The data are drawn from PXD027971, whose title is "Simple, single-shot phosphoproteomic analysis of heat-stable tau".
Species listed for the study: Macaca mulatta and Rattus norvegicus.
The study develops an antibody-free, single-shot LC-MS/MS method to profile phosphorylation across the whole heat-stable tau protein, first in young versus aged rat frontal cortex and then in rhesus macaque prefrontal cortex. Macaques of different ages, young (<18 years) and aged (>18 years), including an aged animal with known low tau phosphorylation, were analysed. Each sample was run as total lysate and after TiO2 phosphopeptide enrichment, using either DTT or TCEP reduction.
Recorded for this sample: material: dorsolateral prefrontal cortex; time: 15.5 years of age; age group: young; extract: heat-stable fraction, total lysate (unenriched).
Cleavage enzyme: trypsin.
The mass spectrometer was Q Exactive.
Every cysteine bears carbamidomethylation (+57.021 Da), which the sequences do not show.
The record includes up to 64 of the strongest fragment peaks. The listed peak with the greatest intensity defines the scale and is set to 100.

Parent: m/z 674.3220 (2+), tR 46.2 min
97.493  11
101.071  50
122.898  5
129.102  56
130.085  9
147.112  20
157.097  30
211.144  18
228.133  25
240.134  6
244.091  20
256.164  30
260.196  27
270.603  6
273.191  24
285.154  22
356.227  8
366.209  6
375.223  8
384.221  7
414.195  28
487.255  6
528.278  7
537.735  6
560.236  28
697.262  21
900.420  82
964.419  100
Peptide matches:
  VGVQPAVCM[Oxidation]ENK - 90%
PTMs: oxidation on M9
Monoisotopic mass: 1346.6323 Da
Precursor error: -2.1 ppm
Bonds covered: 5 of 11
Measured neutral mass: 1346.629 Da
Fragment ions: 101.071 imm(Q) | 129.102 a2 | 130.085 y1-NH3 | 147.112 y1 | 157.097 b2 | 228.133 VQ internal | 244.091 EN internal | 256.164 b3 | 285.154 GVQ internal | 356.227 a4 | 366.209 b4-H2O | 384.221 b4 | 537.735 y9-H2O^2 | 697.262 y5 | 900.420 y8-CH4SO | 964.419 y8